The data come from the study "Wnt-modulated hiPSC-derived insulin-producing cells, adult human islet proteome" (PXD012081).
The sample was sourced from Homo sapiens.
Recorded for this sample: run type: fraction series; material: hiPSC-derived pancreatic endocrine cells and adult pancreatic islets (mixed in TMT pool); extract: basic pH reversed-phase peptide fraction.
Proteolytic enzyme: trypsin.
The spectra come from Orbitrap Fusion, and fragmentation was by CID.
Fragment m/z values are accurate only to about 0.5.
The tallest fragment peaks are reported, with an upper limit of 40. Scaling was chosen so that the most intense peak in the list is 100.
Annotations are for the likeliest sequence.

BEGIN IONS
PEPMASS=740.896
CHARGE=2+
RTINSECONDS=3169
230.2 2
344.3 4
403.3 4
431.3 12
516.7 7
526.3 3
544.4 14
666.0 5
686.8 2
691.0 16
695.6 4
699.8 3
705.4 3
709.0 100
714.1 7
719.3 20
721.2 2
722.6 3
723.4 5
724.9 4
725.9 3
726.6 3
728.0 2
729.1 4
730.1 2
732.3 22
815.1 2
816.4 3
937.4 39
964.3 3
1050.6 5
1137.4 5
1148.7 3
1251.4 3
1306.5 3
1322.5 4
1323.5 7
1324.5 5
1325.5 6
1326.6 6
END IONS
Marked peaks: {"937.4": "y8", "544.4": "b3", "431.3": "b2", "1050.6": "y9", "344.3": "b1", "403.3": "a2", "526.3": "b3-H2O", "1148.7": "b8"}
Rank 1: [TMT6plex]-NSIPYC[Carbamidomethyl]IATGR
Estimated confidence: secure
Runners-up: nothing close
Modifications: a TMT 6/10/11-plex tag on the N-terminus and carbamidomethylation on C6
Molecular formula: C61[13C]4H106N17[15N]O19S
Share of listed intensity explained: 23%
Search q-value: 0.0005
From protein: WD repeat-containing protein 19 (WDR19, Q8NEZ3)
Residues: 1272-1282
Taxon: Homo sapiens
Precursor neutral mass: 1479.777 Da